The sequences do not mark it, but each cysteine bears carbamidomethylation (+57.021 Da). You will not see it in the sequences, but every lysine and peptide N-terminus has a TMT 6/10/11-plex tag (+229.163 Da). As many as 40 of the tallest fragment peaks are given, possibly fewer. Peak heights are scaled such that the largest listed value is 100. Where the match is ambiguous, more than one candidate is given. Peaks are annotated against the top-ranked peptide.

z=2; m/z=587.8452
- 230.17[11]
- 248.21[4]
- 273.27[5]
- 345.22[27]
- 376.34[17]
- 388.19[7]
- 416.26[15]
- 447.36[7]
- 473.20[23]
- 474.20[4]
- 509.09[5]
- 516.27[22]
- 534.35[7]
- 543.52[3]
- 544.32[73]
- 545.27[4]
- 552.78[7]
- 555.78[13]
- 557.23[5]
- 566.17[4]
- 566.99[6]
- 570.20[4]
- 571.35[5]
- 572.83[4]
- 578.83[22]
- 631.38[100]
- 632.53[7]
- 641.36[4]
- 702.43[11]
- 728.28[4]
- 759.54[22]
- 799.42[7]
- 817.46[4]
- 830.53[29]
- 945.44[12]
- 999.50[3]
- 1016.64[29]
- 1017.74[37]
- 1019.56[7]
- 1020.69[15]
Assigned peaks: y1 376.34; y2 447.36; y3 534.35; y4 631.38; y5 702.43; y6 759.54; y7 830.53; b1 345.22; b2 416.26; b3 473.20; b4 544.32; b5 641.36; b6 728.28; b7 799.42; a2 388.19; a4 or y3-H2O 516.27; precursor-H2O++ 578.83; b3 iso1 474.20; b4 iso1 545.27; y4 iso1 632.53
Likeliest peptide: DAGAPSAK
Reliability: high, 99%
Modified residues: only the fixed ones; Elemental formula: C45[13C]8H89N11[15N]2O16; Calculated mass: 1173.6759 Da; Precursor error: -0.1 ppm; Share of listed intensity explained: 69%; Backbone bonds with an ion: 7 of 7; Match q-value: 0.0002; Source protein: Membrane protein (PAPYR_5999, A0ABQ8ULF5); Organism: Paratrimastix pyriformis; Observed mass: 1173.676 Da

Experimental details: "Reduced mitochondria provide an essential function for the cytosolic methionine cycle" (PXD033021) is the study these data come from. The origin of the sample is Paratrimastix pyriformis. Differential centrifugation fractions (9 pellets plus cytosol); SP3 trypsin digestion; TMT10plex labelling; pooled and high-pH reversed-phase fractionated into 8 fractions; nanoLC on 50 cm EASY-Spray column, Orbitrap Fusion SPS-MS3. Recorded for this sample: material: cells; tmt channels: differential centrifugation subcellular fractions (LOPIT). Digested with trypsin. For these measurements the instrument was Orbitrap Fusion and fragmentation was done by CID. MS2 resolution: low (0.5 m/z tolerance).